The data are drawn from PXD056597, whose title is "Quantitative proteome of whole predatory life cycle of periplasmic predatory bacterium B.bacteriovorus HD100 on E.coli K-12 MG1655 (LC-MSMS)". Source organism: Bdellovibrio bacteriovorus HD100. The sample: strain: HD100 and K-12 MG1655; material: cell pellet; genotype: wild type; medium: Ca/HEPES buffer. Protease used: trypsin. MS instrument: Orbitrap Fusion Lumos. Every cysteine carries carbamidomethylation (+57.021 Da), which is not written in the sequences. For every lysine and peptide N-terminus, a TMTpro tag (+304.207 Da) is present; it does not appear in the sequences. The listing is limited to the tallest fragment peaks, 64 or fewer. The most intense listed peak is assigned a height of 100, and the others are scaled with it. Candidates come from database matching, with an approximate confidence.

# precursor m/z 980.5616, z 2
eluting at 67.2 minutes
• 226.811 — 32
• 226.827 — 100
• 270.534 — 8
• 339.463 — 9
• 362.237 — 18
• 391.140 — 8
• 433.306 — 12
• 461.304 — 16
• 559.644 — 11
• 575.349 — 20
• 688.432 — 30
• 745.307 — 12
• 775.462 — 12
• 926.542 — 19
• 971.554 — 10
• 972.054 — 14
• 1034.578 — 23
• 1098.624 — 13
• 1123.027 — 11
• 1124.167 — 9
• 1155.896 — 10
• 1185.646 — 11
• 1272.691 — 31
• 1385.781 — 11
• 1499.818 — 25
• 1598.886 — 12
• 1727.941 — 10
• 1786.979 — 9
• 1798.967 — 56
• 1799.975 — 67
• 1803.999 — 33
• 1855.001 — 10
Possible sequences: {"GVNISSTAPTVNQVLR": 0.90}
Modifications: only the fixed ones; Source protein: Cell wall surface anchor family protein (Bd2740, Q6MJN2); Protein's organism: Bdellovibrio bacteriovorus; Precursor neutral mass: 1959.109 Da; Order taken from the database: T7-A8, P9-R16
Peaks accounted for:
• 226.811 — 32 "unknown"
• 226.827 — 100 "unknown"
• 270.534 — 8 "unknown"
• 339.463 — 9 "unknown"
• 362.237 — 18 "b1"
• 391.140 — 8 "unknown"
• 433.306 — 12 "a2"
• 461.304 — 16 "b2"
• 559.644 — 11 "unknown"
• 575.349 — 20 "b3"
• 688.432 — 30 "b4"
• 745.307 — 12 "unknown"
• 775.462 — 12 "b5"
• 926.542 — 19 "y8"
• 971.554 — 10 "precursor-H2O++"
• 972.054 — 14 "precursor-NH3++"
• 1034.578 — 23 "b8"
• 1098.624 — 13 "y10"
• 1123.027 — 11 "unknown"
• 1124.167 — 9 "unknown"
• 1155.896 — 10 "unknown"
• 1185.646 — 11 "y11"
• 1272.691 — 31 "y12"
• 1385.781 — 11 "y13"
• 1499.818 — 25 "y14"
• 1598.886 — 12 "y15"
• 1727.941 — 10 "unknown"
• 1786.979 — 9 "unknown"
• 1798.967 — 56 "unknown"
• 1799.975 — 67 "unknown"
• 1803.999 — 33 "unknown"
• 1855.001 — 10 "unknown"